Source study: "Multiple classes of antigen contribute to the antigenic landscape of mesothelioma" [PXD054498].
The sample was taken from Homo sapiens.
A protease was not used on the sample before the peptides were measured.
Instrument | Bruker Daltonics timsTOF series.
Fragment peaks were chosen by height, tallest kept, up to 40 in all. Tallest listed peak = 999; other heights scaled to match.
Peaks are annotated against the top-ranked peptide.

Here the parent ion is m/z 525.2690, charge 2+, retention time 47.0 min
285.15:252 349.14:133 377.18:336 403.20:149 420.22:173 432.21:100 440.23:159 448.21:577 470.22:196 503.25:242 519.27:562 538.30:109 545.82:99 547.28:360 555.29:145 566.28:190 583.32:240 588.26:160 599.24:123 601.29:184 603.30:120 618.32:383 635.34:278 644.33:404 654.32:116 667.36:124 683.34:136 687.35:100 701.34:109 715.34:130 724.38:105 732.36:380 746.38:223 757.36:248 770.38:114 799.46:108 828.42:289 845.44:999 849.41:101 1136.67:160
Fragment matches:
845.44 → b8
448.21 → b4
618.32 → b6
732.36 → b7
547.28 → b5
377.18 → b3
828.42 → b8-NH3
285.15 → int NAV
503.25 → y4
601.29 → b6-NH3
420.22 → a4
349.14 → int YNA
715.34 → b7-NH3
770.38 → y7-NH3
432.21 → y3
Peptide call: VYNAVANLW
Estimated probability: 99%
Close rivals: none in contention
Modifications: none
Formula: C50H72N12O13
Calculated monoisotopic mass: 1048.5342 Da
Precursor error: -10.2 ppm
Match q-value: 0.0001
Protein: Cyclic GMP-AMP phosphodiesterase SMPDL3A (SMPDL3A, Q92484)
Position in protein: 167-175
Protein's organism: Homo sapiens
Neutral mass: 1048.523 Da